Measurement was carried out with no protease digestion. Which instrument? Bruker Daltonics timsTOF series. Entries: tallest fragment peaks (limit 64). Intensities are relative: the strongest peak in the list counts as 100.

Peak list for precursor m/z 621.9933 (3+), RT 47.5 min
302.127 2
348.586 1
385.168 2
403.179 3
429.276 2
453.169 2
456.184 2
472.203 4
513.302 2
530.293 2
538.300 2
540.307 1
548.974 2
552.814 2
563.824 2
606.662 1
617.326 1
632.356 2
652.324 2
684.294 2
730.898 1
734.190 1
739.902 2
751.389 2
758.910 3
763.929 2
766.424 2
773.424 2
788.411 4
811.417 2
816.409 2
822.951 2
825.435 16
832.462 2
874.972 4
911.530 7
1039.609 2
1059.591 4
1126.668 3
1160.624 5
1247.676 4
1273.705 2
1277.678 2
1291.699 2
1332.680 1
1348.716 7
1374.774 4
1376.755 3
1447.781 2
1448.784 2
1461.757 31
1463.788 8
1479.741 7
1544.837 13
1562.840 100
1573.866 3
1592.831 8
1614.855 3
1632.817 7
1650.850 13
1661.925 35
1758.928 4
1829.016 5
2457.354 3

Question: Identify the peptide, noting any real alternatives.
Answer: DSVTSTFSKLREQLGPV (near certain, 99%)

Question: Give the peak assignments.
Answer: y5 (513.302) | y8 (911.530) | y9 (1039.609) | y10 (1126.668) | y10++ (563.824) | y11 (1273.705) | y12 (1374.774) | y13 (1461.757) | y14 (1562.840) | y15 (1661.925) | y16++ (874.972) | b3 (302.127) | b4 (403.179) | b13 (1479.741) | b14 (1592.831) | b15++ (825.435) | y14-H2O (1544.837) | y14-NH3++ (773.424) | y15-NH3++ (822.951) | b4-H2O (385.168) | b5-H2O (472.203) | b14-NH3++ (788.411) | b15-NH3 (1632.817) | b15-H2O++ (816.409)

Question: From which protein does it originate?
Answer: Apolipoprotein A-I (APOA1, P02647), residues 75 to 91.

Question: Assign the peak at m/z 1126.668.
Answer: The peak at m/z 1126.668 comes from y10, that is, the last 10 residues (SKLREQLGPV), charge 1+.

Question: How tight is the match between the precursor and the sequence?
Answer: Theoretical m/z 621.9985; mass error -8.4 ppm.